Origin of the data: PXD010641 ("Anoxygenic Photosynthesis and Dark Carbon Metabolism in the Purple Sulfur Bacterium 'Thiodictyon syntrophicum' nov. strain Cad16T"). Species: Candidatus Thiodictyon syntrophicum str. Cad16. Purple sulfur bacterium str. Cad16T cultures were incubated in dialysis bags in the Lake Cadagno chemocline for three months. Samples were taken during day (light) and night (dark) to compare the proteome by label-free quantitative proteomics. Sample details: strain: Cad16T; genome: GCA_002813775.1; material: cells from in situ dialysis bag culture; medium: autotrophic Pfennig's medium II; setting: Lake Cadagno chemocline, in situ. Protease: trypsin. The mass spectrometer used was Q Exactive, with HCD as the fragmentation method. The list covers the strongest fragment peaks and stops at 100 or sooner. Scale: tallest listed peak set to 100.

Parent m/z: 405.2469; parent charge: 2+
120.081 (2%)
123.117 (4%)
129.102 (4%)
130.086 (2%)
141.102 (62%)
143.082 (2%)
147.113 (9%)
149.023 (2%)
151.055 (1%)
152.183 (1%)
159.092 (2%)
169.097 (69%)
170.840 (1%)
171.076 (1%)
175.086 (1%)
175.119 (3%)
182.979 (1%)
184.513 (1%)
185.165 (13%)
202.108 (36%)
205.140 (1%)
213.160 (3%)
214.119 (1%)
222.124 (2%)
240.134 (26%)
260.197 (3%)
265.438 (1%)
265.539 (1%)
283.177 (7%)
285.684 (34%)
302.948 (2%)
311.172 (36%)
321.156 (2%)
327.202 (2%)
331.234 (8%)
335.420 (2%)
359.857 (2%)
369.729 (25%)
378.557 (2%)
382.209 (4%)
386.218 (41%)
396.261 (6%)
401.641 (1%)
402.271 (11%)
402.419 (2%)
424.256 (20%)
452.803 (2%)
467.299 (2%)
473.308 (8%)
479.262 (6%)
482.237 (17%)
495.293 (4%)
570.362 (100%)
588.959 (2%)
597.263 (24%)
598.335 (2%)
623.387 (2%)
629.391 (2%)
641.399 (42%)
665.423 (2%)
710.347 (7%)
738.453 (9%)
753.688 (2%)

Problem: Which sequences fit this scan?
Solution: APAPAAALK
Estimated confidence: secure

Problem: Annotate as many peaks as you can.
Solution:
y1-H2O 129.102
y1-NH3 130.086
a2 141.102
internal-AA 143.082
y1 147.113
b2 169.097
internal-AAA 214.119
b3-H2O 222.124
b3 240.134
y2 260.197
y6^2 285.684
internal-APAA 311.172
internal-AAAL 327.202
y3 331.234
y8^2 369.729
y4 402.271
internal-PAAAL 424.256
y5 473.308
b6 479.262
y6 570.362
y7 641.399
y8 738.453

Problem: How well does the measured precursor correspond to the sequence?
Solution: Computed m/z 405.2476, giving -1.8 ppm error.

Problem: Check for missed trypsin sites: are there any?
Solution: Missed cleavages: none.

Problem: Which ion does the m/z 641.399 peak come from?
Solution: m/z 641.399 represents y7, namely the last 7 residues (APAAALK), charge 1+.